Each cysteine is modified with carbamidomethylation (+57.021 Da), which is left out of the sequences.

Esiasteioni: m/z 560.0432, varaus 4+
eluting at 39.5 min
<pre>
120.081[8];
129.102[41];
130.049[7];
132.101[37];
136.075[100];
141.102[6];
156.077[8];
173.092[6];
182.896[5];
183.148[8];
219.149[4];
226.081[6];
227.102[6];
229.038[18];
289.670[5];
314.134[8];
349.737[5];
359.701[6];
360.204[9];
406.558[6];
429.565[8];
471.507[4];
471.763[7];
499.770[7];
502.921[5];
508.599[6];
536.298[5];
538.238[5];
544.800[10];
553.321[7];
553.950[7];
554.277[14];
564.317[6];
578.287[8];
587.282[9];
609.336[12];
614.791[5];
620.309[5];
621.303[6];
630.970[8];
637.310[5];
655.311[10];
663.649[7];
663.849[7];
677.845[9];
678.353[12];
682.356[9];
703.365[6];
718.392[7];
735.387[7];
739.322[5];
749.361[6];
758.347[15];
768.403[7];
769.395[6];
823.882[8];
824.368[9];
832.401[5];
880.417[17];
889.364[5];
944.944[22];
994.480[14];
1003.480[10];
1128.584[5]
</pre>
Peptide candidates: {"KGGHSSTLPESFENKPSKPIP": "90%"}
Modifications: none | Formula: C99H157N27O32 | Monoisotopic mass: 2236.1488 Da | Error: -2.3 ppm | Backbone bonds with an ion: 5 of 20 | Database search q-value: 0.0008 | Source protein: Ankyrin repeat and sterile alpha motif domain-containing protein 1B (ANKS1B, Q7Z6G8) | Species: Homo sapiens | Measured neutral mass: 2236.144 Da | Order not shown by the fragments: K1-S6, P9-E10, S11-F12, E13-P21
Fragment matches:
y13++	735.387
b6	554.277
b7	655.311
b8	768.403
b10	994.480
b12++	614.791
y12-H2O++	677.845
y12-NH3++	678.353
b7-H2O	637.310
immonium F	120.081

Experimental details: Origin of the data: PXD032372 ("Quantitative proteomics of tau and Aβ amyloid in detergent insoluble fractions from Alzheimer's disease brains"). Sample organism: Homo sapiens. Sample conditions: material: frontal cortex; clinical group: Alzheimer's disease. Enzyme: Lys-N. Measured on Orbitrap Eclipse (HCD).